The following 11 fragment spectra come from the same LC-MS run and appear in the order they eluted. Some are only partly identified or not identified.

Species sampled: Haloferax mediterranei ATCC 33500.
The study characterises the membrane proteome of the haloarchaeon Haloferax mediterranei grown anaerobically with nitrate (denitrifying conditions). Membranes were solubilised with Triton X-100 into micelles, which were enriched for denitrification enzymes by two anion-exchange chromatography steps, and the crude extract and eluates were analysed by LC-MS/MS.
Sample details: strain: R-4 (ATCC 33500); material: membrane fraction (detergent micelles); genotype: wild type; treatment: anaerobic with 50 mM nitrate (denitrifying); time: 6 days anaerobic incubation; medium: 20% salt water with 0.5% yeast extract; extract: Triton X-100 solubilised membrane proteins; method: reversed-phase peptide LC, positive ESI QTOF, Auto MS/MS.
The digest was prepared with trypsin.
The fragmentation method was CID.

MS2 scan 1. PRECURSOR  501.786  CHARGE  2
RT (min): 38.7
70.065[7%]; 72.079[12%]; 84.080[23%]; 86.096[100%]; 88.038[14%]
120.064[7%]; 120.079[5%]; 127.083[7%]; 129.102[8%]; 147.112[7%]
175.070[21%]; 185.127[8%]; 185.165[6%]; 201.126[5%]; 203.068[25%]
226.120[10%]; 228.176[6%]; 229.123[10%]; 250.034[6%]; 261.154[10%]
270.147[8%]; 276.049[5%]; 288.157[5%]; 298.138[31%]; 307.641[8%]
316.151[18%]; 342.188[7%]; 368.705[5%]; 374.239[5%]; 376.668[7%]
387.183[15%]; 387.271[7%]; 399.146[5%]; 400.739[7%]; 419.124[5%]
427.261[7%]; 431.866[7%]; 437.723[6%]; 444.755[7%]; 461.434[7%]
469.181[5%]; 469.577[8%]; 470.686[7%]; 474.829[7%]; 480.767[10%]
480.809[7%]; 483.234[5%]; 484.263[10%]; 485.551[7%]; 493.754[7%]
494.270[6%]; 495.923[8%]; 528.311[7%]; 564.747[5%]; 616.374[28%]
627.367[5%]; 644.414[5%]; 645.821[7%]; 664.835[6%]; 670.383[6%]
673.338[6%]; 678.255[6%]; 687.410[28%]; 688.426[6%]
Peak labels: y(1) at 147.112 | y(2) at 261.154 | y(3) at 374.239 | y(5) at 616.374 | y(6) at 687.410 | b(2) at 203.068 | b(3) at 316.151 | b(4) at 387.183 | y(1)-H2O at 129.102 | y(4)-NH3 at 528.311 | y(6)-NH3 at 670.383 | b(3)-H2O at 298.138 | a(1) at 88.038 | a(2) at 175.070 | a(3) at 288.157 | LA internal at 185.127 | LAAK[Carbamyl] internal at 427.261 | imm(K-NH3) at 84.080 | imm(L/I) at 86.096
Matches:
  DSLAAK[Carbamyl]LNK, probable, 90%
PTMs: carbamylation on K6 | Share of listed intensity explained: 54% | From protein: Small ribosomal subunit protein eS24 (rps24E, I3R620)

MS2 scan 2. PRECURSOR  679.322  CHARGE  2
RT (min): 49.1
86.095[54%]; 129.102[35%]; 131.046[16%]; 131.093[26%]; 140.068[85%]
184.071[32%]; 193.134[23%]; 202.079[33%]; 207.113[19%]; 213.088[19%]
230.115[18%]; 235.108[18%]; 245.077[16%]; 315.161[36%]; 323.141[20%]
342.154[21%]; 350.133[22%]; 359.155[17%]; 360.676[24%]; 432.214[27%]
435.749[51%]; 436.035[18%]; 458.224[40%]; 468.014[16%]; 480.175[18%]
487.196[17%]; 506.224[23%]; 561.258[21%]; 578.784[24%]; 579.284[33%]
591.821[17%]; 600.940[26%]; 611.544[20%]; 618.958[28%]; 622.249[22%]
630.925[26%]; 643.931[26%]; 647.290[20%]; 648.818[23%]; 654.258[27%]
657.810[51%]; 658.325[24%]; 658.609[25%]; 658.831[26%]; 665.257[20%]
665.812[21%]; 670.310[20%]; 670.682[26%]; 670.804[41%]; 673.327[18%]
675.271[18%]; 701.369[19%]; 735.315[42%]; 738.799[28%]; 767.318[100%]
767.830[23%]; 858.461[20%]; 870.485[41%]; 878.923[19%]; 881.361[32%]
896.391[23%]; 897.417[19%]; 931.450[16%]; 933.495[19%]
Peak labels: -
Matches: unidentified

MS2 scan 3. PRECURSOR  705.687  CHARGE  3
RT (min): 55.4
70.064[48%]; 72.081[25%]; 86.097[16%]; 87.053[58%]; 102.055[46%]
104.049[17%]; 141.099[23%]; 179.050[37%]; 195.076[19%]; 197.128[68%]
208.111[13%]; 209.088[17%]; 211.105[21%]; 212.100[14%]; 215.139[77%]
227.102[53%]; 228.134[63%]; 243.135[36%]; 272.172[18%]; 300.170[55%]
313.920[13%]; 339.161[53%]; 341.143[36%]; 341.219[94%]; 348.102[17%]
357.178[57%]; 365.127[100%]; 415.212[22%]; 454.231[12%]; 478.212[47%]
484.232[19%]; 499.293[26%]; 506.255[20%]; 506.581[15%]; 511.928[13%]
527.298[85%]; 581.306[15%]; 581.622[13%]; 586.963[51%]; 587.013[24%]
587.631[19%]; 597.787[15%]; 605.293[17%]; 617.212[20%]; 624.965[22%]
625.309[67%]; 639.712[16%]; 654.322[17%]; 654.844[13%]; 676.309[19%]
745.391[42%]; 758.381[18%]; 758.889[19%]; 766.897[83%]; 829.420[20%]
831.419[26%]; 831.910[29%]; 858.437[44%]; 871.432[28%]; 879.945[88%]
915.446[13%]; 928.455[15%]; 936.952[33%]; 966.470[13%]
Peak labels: y(7) at 829.420 | y(7)(2+) at 415.212 | y(8) at 966.470 | y(13)(2+) at 766.897 | y(14)(2+) at 831.419 | y(15)(2+) at 879.945 | y(15)(3+) at 586.963 | b(2) at 243.135 | b(3) at 357.178 | b(4) at 454.231 | y(13)-NH3(2+) at 758.381 | y(15)-NH3(2+) at 871.432 | y(16)-NH3(2+) at 928.455 | a(1) at 102.055 | a(2) at 215.139 | imm(P) at 70.064 | imm(L/I) at 86.097 | y(13)-NH3(2+)+i at 758.889
Matches:
  EINPEPQLDIHPK[Carbamyl]DAEAR, outside chance, 35%
  anything else, favoured, 65%

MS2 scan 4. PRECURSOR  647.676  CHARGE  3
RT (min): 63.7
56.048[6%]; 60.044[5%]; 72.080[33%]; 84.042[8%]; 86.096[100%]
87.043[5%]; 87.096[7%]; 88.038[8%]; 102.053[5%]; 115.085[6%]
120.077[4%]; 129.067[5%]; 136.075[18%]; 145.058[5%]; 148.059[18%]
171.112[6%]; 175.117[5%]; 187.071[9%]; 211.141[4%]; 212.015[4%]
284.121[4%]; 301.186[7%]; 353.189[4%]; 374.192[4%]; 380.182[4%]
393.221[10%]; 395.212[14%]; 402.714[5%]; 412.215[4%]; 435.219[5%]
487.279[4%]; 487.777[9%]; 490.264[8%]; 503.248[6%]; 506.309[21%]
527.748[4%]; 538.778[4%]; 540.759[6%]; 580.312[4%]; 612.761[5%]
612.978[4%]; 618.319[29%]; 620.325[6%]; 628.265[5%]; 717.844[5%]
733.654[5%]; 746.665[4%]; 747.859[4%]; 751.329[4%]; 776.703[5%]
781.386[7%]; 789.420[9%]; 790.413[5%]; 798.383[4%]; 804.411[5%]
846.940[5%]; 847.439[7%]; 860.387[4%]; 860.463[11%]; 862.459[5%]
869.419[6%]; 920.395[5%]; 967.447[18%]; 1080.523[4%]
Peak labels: y(1) at 175.117 | y(4) at 490.264 | y(6) at 618.319 | y(7) at 781.386 | y(9) at 967.447 | y(10) at 1080.523 | y(14)(2+) at 717.844 | b(4) at 393.221 | b(5) at 506.309 | b(8) at 789.420 | b(8)(2+) at 395.212 | b(9) at 860.463 | b(10)(2+) at 487.279 | b(12)(2+) at 580.312 | GA internal at 129.067 | IG internal at 171.112 | GE internal at 187.071 | PGE internal at 284.121 | imm(V) at 72.080 | imm(L/I) at 86.096 | imm(D) at 88.038 | imm(E) at 102.053 | imm(Y) at 136.075 | b(10)(2+)+i at 487.777
Matches:
  GHVVLPGEAIGEYGADTVR as its M+1 isotope, probable, 90%
PTMs: none | Share of listed intensity explained: 62% | From protein: Leucine--tRNA ligase (leuS, I3R1P3)

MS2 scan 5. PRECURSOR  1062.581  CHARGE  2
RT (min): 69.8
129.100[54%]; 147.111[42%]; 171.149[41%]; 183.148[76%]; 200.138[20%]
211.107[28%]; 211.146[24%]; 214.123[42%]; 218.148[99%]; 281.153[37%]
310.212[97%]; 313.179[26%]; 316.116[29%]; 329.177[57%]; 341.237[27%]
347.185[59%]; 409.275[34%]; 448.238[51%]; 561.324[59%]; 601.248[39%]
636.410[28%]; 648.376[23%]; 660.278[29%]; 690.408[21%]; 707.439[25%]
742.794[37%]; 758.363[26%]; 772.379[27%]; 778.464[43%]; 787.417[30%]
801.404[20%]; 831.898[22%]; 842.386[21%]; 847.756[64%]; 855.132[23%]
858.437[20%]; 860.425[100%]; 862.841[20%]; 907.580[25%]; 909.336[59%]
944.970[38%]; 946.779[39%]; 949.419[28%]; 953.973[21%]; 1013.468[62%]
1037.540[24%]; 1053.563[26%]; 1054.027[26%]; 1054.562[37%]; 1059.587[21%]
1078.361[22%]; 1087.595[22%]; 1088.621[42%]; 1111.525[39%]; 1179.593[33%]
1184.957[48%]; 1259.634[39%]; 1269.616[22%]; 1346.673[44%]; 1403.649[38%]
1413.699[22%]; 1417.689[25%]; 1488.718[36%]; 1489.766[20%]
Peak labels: y(1) at 147.111 | y(2) at 218.148 | y(3) at 347.185 | y(4) at 448.238 | y(5) at 561.324 | y(8) at 860.425 | y(10) at 1087.595 | y(12) at 1259.634 | y(13) at 1346.673 | y(14) at 1417.689 | y(15) at 1488.718 | y(16)(2+) at 801.404 | y(17)(2+) at 858.437 | b(2) at 211.146 | b(3) at 310.212 | b(4) at 409.275 | b(6) at 636.410 | b(7) at 707.439 | b(8) at 778.464 | b(11) at 1037.540 | y(1)-H2O at 129.100 | y(2)-H2O at 200.138 | y(3)-H2O at 329.177 | b(7)-NH3 at 690.408 | a(2) at 183.148 | p-H2O(2+) at 1053.563
Matches:
  PLVVNLAASGDVKPSDITEAK, secure, 99%
PTMs: none | Share of listed intensity explained: 48% | From protein: Adhesin (znuA, I3R775)

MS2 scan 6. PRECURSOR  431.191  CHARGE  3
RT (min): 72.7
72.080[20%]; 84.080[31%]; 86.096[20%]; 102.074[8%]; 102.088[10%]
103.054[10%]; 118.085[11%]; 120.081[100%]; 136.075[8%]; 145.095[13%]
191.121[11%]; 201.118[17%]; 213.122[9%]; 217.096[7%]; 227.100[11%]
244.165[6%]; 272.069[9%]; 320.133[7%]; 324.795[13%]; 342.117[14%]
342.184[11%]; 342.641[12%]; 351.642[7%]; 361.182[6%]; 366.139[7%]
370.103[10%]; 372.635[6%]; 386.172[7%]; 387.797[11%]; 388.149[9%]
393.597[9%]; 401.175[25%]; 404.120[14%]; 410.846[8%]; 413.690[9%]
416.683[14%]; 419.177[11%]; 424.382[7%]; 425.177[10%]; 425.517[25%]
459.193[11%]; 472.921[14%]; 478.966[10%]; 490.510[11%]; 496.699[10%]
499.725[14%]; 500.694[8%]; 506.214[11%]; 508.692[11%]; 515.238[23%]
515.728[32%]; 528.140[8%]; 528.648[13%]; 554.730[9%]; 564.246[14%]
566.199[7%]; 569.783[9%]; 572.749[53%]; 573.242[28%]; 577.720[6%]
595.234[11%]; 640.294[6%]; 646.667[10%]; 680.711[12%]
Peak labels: -
Matches: unknown

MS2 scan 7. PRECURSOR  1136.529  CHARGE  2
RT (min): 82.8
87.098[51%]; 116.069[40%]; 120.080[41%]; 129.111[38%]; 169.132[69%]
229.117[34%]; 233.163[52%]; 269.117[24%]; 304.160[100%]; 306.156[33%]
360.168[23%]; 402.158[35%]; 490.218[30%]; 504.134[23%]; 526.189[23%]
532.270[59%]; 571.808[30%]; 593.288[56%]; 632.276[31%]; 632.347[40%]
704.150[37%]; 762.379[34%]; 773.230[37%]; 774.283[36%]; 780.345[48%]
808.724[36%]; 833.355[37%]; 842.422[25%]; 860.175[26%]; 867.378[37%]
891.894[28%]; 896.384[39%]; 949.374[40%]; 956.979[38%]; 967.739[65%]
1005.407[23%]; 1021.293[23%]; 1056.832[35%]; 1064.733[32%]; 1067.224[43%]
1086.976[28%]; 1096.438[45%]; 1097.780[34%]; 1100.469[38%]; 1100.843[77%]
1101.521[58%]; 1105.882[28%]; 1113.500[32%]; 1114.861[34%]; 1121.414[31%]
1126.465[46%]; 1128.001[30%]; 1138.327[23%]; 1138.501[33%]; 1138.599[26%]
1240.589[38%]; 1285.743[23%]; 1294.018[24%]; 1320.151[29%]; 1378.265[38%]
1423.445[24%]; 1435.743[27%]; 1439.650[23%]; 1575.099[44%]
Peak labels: y(2) at 304.160 | y(4) at 532.270 | y(7) at 833.355 | y(9) at 1005.407 | y(20)(2+) at 1086.976 | b(6) at 593.288 | b(14) at 1439.650 | y(3)-NH3 at 402.158 | p-NH3(2+) at 1128.001 | imm(F) at 120.080 | imm(R) at 129.111
Matches:
  VVGLSDGELVFEGDADDLDER with a sodium ion in place of a proton (+21.982 Da); the site is not settled, uncertain, 40%
  anything else, uncertain, 60%

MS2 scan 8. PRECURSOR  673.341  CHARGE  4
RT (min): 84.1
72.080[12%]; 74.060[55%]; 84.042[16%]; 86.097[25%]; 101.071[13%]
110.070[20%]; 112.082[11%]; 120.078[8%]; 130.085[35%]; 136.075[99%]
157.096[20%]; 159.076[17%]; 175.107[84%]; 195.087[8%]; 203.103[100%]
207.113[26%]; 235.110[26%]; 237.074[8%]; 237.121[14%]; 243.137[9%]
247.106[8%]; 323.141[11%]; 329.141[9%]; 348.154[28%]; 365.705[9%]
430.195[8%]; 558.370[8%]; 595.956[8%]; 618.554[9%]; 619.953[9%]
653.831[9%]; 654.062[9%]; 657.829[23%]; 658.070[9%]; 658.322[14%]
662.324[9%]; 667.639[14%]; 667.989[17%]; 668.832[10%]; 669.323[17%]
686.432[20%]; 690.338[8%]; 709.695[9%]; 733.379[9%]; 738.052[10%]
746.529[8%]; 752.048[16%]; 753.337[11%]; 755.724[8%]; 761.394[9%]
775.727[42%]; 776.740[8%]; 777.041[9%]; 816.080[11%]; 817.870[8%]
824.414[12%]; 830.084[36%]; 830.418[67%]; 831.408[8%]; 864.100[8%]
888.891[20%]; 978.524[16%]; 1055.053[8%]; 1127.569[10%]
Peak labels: y(4) at 558.370 | y(5) at 686.432 | y(7) at 978.524 | y(19)(2+) at 1127.569 | y(19)(3+) at 752.048 | y(20)(3+) at 775.727 | y(21)(3+) at 830.084 | b(2) at 203.103 | b(3)-H2O at 348.154 | a(1) at 74.060 | a(2) at 175.107 | p-H2O(4+) at 668.832 | TG internal at 159.076 | GH internal at 195.087 | imm(V) at 72.080 | imm(L/I) at 86.097 | imm(Q) at 101.071 | imm(H) at 110.070 | imm(Y) at 136.075 | y(21)(3+)+i at 830.418
Matches:
  TTYAGAETGHQLLHTMYEQLVK[Carbamyl]R, outside chance, 35%
  anything else, favoured, 65%

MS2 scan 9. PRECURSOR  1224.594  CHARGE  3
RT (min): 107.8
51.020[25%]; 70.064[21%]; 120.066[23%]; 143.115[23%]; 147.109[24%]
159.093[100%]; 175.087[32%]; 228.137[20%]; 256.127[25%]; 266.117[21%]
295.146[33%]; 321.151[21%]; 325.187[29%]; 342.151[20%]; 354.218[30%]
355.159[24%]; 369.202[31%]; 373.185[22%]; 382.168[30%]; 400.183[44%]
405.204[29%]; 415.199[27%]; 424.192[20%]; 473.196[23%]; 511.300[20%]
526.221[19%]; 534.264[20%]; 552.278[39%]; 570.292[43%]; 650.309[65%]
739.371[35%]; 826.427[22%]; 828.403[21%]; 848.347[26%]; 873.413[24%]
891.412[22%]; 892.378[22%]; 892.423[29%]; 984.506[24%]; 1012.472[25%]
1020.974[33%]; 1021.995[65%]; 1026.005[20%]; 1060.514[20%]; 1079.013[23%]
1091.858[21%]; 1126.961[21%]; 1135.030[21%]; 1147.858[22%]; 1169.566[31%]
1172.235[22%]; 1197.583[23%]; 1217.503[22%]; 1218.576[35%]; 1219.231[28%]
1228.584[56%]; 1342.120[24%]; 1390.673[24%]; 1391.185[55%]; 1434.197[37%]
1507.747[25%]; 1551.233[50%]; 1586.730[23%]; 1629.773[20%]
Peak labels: y(12)(2+) at 650.309 | y(14) at 1586.730 | y(20)(2+) at 1079.013 | y(22)(2+) at 1228.584 | y(25)(2+) at 1342.120 | y(26)(2+) at 1390.673 | y(27)(2+) at 1434.197 | y(28)(2+) at 1507.747 | y(29)(2+) at 1551.233 | y(34)(3+) at 1172.235 | b(3) at 228.137 | b(5) at 400.183 | b(7) at 570.292 | b(10) at 891.412 | b(17) at 1629.773 | y(19)-H2O(2+) at 1012.472 | b(5)-H2O at 382.168 | b(7)-H2O at 552.278 | b(10)-H2O at 873.413 | b(14)-H2O at 1197.583 | p-NH3(3+) at 1218.576 | PAGV internal at 325.187 | WID internal at 415.199 | imm(P) at 70.064 | imm(W) at 159.093 | b(10)+i at 892.423 | y(26)(2+)+i at 1391.185
Matches:
  VGAGDGLSFSPAGVWIDPGTTVTWEWTGEGGAHN[Deamidated]IK as its M+1 isotope, favoured, 75%
  VGAGDGLSFSPAGVWIDPGTTVTWEWTGEGGAHNIK as its M+2 isotope, outside chance, 10%
  anything else, outside chance, 15%
A deamidated peptide is hard to tell from a heavier isotope of the unmodified one.
From protein: Halocyanin (petE, I3R2Q8)

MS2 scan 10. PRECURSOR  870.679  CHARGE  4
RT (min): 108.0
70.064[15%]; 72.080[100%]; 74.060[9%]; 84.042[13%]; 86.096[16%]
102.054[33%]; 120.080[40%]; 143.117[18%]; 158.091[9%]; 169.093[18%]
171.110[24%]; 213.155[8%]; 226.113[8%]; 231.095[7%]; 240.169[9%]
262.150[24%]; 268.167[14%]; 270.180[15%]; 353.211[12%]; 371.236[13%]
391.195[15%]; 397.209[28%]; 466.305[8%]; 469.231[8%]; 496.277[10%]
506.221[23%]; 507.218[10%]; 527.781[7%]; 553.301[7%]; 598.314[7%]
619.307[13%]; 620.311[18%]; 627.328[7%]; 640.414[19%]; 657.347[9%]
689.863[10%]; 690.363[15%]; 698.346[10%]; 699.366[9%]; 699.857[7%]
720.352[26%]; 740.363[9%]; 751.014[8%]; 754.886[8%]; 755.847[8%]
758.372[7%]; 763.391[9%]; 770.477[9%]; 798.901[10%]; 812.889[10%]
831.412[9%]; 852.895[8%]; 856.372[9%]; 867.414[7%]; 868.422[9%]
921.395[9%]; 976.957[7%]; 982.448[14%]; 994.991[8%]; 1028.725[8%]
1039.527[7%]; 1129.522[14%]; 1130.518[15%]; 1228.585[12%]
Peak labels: y(2) at 262.150 | y(3) at 391.195 | y(4) at 506.221 | y(5) at 619.307 | y(6) at 720.352 | y(7) at 867.414 | y(8) at 982.448 | y(9) at 1129.522 | y(10) at 1228.585 | y(14)(2+) at 812.889 | y(18)(2+) at 976.957 | b(2) at 171.110 | b(3) at 270.180 | b(4) at 371.236 | b(6) at 640.414 | b(14)(2+) at 763.391 | b(15)(2+) at 798.901 | y(1)-NH3 at 158.091 | y(13)-NH3(2+) at 755.847 | y(15)-H2O(2+) at 868.422 | b(5)-H2O at 466.305 | b(13)-H2O(2+) at 689.863 | b(13)-NH3(2+) at 690.363 | b(14)-NH3(2+) at 754.886 | a(2) at 143.117 | TE internal at 231.095 | PAV internal at 268.167 | EPAV internal at 397.209 | PAVEV internal at 496.277 | imm(P) at 70.064 | imm(V) at 72.080 | imm(T) at 74.060 | imm(L/I) at 86.096 | imm(E) at 102.054 | imm(F) at 120.080 | y(5)+i at 620.311 | y(9)+i at 1130.518
Matches:
  AVVTIRPGEWDATEAAGEPAVEVFDFTLDESR as its M+2 isotope, secure, 99%
PTMs: none | Share of listed intensity explained: 73% | From protein: Electron transfer flavoprotein alpha-subunit (etfA, I3R1B9)

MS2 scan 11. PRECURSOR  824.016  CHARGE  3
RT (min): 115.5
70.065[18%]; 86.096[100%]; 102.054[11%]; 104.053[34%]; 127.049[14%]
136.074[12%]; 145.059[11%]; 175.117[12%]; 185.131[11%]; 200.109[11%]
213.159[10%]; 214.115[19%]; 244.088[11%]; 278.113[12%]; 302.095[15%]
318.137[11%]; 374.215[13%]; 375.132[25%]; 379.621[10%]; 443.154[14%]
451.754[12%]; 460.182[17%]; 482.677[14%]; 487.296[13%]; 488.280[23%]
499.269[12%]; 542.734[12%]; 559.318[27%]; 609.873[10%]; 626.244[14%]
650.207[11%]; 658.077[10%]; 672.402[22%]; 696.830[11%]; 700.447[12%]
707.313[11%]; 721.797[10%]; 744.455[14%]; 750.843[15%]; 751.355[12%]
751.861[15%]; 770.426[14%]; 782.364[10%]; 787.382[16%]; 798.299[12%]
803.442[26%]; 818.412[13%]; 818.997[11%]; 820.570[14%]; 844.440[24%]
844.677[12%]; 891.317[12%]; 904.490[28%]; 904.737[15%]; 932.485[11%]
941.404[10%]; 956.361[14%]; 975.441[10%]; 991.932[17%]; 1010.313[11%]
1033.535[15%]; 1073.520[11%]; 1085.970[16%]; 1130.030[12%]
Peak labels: y(1) at 175.117 | y(4) at 488.280 | y(5) at 559.318 | y(6) at 672.402 | y(7) at 803.442 | y(8) at 904.490 | y(9) at 1033.535 | y(13)(2+) at 750.843 | y(16)(2+) at 941.404 | y(17)(2+) at 991.932 | b(3) at 302.095 | a(2) at 145.059 | MNE internal at 375.132 | imm(L/I) at 86.096 | imm(E) at 102.054 | imm(M) at 104.053 | imm(Y) at 136.074
Matches:
  GDEWTM[Oxidation]YAAEMNETMLAALER + a sodium ion in place of a proton (+21.982 Da) (site open), favoured, 75%
  GDEWTMYAAEM[Oxidation]NETMLAALER and a sodium ion in place of a proton (+21.982 Da), position not fixed by the fragments, outside chance, 15%
Positional isomers that this scan does not fully resolve.
From protein: Poly(3-hydroxyalkanoate) polymerase subunit PhaE (phaE, I3R9Z3)